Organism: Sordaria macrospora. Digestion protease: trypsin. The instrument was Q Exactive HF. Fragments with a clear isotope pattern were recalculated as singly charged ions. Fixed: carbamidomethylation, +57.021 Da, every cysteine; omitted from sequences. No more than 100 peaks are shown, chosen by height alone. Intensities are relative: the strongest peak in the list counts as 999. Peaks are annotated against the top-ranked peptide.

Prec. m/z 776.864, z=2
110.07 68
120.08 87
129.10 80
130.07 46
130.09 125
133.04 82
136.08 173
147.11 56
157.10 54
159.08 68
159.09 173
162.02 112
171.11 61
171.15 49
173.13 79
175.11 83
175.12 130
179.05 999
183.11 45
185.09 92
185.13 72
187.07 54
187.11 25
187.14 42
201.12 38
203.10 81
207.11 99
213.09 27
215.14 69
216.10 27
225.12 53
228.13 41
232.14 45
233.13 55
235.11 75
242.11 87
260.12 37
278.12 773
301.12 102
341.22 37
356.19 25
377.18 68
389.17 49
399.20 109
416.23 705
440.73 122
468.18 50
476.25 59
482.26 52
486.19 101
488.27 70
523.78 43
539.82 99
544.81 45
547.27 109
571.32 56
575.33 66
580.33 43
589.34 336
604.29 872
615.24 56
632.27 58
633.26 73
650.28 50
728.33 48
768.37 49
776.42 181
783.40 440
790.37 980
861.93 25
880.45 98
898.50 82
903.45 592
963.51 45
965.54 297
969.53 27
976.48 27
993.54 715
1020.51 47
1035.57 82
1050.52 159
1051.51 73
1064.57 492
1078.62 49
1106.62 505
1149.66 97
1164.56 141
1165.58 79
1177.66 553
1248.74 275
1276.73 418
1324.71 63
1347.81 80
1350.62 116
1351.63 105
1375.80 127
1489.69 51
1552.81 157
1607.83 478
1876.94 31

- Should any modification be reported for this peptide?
  Modifications to report: none.

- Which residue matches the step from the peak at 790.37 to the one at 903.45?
  For a gap of 113.08, the match is leucine or isoleucine (L/I), with residue mass 113.08.

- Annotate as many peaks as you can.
  175.12: y1 | 232.14: y2 | 416.23: y4 | 547.27: y5 | 604.29: y6 | 790.37: y7 | 903.45: y8 | 1050.52: y9 | 1164.56: y10 | 1350.62: y12 | 203.10: b2 | 260.12: b3 | 650.28: b6 | 399.20: y4-NH3 | 185.09: b2-H2O | 242.11: b3-H2O | 486.19: b5-NH3 | 632.27: b6-H2O | 633.26: b6-NH3 | 175.11: a2 | 301.12: int. GEN | 120.08: Imm-F | 159.09: Imm-W

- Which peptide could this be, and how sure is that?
  TTGENFLWGMPSGR
Probability: 99%

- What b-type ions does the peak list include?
  b2, b3 and b6.

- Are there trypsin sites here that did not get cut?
  Missed sites: 0.

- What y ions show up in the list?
  y1, y2, y4, y5, y6, y7, y8, y9, y10 and y12.

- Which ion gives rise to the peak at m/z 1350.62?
  That's y12 at m/z 1350.62, in other words the last 12 residues (GENFLWGMPSGR), charge 1+.